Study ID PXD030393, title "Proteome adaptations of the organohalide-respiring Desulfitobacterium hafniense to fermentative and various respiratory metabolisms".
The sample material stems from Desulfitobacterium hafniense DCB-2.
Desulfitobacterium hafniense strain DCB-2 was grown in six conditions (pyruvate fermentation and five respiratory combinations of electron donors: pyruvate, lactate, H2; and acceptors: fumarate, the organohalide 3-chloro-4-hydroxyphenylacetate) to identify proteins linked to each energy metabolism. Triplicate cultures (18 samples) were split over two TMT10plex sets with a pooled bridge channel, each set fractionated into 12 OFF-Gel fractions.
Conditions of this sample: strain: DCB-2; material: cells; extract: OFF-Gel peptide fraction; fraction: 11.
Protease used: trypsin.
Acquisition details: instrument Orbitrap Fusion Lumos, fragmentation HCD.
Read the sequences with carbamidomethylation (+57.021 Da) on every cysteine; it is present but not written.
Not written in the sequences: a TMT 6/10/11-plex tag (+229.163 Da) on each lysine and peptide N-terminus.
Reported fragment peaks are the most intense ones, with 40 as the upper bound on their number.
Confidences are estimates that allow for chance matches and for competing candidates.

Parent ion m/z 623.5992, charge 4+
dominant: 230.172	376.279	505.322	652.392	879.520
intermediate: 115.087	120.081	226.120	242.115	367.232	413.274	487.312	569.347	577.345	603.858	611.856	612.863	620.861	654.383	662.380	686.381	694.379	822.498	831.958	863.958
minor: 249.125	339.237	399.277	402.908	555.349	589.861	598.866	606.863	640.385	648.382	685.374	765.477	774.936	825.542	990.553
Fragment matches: 376.279 = y1; 505.322 = y2; 652.392 = y3; 765.477 = y4; 822.498 = y5; 879.520 = y6; 367.232 = b1; 825.542 = b3; 413.274 = b3^2+; 569.347 = b6^2+; 612.863 = b7^2+; 694.379 = b8^2+; 863.958 = b12^2+; 487.312 = y2-H2O; 990.553 = y7-NH3; 603.858 = b7-H2O^2+; 685.374 = b8-H2O^2+; 339.237 = a1; 226.120 = int. PQ; 120.081 = immonium F; 230.172 = tag ion
Leading candidate: HTKPSQSM(diox)PQGGIFEK [good]
Modified residues: dioxidation on M8 | Monoisotopic mass: 2490.3509 Da | Explained intensity: 72% | Protein match: Large ribosomal subunit protein uL24 (rplX, Q250M1) | Position in protein: 51-66 | Species: Desulfitobacterium hafniense | Neutral mass: 2490.368 Da | Residues whose order the peaks leave open: T2-K3, P4-Q6, P9-Q10